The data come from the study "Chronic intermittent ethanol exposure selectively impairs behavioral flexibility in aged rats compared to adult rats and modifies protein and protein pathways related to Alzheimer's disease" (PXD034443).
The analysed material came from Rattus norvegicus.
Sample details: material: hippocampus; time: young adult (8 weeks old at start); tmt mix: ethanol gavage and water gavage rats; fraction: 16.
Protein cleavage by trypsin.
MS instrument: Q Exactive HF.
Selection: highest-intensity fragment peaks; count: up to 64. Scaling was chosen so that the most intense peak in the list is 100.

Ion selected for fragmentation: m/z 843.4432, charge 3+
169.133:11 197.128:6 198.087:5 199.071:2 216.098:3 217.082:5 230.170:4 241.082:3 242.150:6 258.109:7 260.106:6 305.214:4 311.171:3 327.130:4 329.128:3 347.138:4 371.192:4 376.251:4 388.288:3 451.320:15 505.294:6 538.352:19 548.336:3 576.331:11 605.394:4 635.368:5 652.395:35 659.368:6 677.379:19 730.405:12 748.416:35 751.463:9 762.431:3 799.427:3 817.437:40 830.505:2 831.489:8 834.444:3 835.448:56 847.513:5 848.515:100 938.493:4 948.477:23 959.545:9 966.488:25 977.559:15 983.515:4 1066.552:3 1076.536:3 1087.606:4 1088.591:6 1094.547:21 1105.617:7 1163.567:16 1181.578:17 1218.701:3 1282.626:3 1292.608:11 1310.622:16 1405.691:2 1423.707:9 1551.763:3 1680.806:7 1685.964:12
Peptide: [TMTpro]-AEATASMQSELQEPVNSK[TMTpro] - 99%
PTMs: a TMTpro tag on the N-terminus and a TMTpro tag on K18
Formula: C94[13C]14H180N24[15N]4O38S
Calculated monoisotopic mass: 2527.3085 Da
Intensity explained: 93%
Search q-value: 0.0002
Order not fixed by the main ion series: none
Marked peaks:
- internal PV-CO, 169.13
- internal PV, 197.13
- internal QS-H2O, 198.09
- internal SE-H2O, 199.07
- internal QS, 216.10
- internal SE, 217.08
- internal LQ, 242.15
- internal QE, 258.11
- internal MQ, 260.11
- intact tag, 305.21
- internal PVN, 311.17
- internal SMQ-H2O, 329.13
- internal SMQ, 347.14
- internal ELQ, 371.19
- b(1), 376.25
- y(1), 451.32
- b(2), 505.29
- y(2), 538.35
- a(3), 548.34
- b(3), 576.33
- y(3)-NH3, 635.37
- y(3), 652.40
- b(4)-H2O, 659.37
- b(4), 677.38
- b(5)-H2O, 730.41
- b(5), 748.42
- y(4), 751.46
- b(6)-H2O, 817.44
- y(5)-H2O, 830.51
- y(5)-NH3, 831.49
- b(6), 835.45
- y(5), 848.52
- a(7), 938.49
- b(7)-H2O, 948.48
- y(6)-H2O, 959.55
- b(7), 966.49
- y(6), 977.56
- a(8), 1066.55
- b(8)-H2O, 1076.54
- y(7)-H2O, 1087.61
- y(7)-NH3, 1088.59
- b(8), 1094.55
- y(7), 1105.62
- b(9)-H2O, 1163.57
- b(9), 1181.58
- y(8), 1218.70
- a(10), 1282.63
- b(10)-H2O, 1292.61
- b(10), 1310.62
- b(11)-H2O, 1405.69
- b(11), 1423.71
- b(12), 1551.76
- b(13), 1680.81